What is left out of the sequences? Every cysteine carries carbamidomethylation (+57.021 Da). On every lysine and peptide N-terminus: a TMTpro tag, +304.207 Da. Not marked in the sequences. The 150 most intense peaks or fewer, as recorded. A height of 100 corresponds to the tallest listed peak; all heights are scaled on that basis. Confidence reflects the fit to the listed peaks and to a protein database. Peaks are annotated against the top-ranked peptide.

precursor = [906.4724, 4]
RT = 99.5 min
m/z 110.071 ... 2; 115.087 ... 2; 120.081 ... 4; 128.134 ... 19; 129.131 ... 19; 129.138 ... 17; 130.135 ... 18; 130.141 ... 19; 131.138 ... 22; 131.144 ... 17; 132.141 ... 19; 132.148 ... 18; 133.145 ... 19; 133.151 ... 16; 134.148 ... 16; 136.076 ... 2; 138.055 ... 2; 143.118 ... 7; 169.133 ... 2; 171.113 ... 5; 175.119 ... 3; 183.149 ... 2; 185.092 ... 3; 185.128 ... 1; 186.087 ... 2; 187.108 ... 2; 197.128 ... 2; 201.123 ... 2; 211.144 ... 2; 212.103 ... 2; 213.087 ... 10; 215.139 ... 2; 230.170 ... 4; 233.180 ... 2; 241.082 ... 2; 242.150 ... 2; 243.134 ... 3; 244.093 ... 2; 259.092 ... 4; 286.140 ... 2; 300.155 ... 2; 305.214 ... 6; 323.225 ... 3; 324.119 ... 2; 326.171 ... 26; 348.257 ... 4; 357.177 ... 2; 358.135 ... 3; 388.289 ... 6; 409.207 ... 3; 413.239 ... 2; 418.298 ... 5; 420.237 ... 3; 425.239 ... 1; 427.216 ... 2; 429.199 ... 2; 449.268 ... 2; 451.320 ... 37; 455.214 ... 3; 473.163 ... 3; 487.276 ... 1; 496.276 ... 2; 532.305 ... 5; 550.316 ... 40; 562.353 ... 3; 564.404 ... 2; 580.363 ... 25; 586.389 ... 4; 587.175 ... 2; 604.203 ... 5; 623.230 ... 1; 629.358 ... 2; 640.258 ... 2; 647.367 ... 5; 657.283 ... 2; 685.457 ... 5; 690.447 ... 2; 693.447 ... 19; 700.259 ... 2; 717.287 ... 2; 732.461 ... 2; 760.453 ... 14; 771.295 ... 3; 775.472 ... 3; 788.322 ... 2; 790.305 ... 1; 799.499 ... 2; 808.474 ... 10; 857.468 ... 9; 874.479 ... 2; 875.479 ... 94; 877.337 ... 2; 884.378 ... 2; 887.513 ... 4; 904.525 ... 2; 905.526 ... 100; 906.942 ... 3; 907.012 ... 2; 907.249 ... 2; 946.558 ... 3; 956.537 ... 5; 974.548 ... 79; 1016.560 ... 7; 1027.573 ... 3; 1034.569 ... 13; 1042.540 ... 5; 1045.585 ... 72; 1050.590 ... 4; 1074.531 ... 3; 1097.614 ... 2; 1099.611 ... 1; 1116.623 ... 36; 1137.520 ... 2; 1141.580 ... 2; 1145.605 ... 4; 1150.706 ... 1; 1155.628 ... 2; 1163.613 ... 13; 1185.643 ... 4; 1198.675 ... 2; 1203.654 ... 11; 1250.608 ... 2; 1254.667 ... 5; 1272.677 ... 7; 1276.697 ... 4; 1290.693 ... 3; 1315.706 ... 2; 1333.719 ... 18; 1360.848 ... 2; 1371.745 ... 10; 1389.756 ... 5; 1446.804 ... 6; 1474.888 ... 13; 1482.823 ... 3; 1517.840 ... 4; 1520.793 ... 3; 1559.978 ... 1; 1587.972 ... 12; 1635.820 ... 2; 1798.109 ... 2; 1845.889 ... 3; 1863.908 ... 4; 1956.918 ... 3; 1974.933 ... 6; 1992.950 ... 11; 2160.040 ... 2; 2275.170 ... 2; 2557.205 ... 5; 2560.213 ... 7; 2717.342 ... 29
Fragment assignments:
451.320  y1 +K
580.363  y2 +E
693.447  y3 +L
808.474  y4 +D
1034.569  y6 +EP
1163.613  y7 +E
1276.697  y8 +L
1333.719  y9 +G
1446.804  y10 +L
1517.840  y11 +A
449.268  b2 +GS
550.316  b3 +T
647.367  b4 +P
760.453  b5 +L
875.479  b6 +D
974.548  b7 +V
1045.585  b8 +A
1116.623  b9 +A
1203.654  b10 +S
1290.693  b11 +S
1389.756  b12 +V
1520.793  b13 +M
1635.820  b14 +D
1863.908  b16 +NN
1992.950  b17 +E
562.353  y2-H2O
887.513  y5-H2O
1016.560  y6-H2O
1145.605  y7-H2O
1315.706  y9-H2O
532.305  b3-H2O
629.358  b4-H2O
857.468  b6-H2O
956.537  b7-H2O
1027.573  b8-H2O
1185.643  b10-H2O
1272.677  b11-H2O
1371.745  b12-H2O
1845.889  b16-H2O
1974.933  b17-H2O
2160.040  b19-NH3
732.461  a5
946.558  a7
143.118  internal-VA-CO
171.113  internal-VA
183.149  internal-PL-CO
185.092  internal-PD-CO
185.128  internal-LA
187.108  internal-SV
211.144  internal-PL
213.087  internal-PD
215.139  internal-EL-CO
241.082  internal-EE-H2O
242.150  internal-VAA
243.134  internal-EL
244.093  internal-NE
259.092  internal-EE
286.140  internal-STP
300.155  internal-GLE
326.171  internal-PLD
357.177  internal-NEL
358.135  internal-NNE
413.239  internal-LGLE
425.239  internal-PLDV
427.216  internal-TPLD
429.199  internal-GLEE
455.214  internal-EPDL
473.163  internal-DNNE
496.276  internal-PLDVA
305.214  tag ion
128.134  reporter ion
129.131  reporter ion
129.138  reporter ion
130.135  reporter ion
130.141  reporter ion
131.138  reporter ion
131.144  reporter ion
132.141  reporter ion
132.148  reporter ion
133.145  reporter ion
133.151  reporter ion
134.148  reporter ion
Best match: GSTPLDVAASSVMDNNELALGLEEPDLEK
Conf.: 99%
Calculated monoisotopic mass: 3621.8581 Da | Precursor error: +0.7 ppm | Intensity explained: 74% | Cleavages seen: 25 of 28 | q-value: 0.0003

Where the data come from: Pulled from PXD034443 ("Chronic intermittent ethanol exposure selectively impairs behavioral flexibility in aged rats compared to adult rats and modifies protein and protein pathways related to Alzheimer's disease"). The analysed material came from Rattus norvegicus. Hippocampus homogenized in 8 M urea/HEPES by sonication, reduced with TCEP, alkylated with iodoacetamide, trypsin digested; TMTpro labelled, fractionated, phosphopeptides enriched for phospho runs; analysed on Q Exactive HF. Sample details: material: hippocampus; time: aged (70 weeks old at start); tmt mix: ethanol gavage and water gavage rats; fraction: 18. Protein digestion was performed with trypsin. Measured on Q Exactive HF.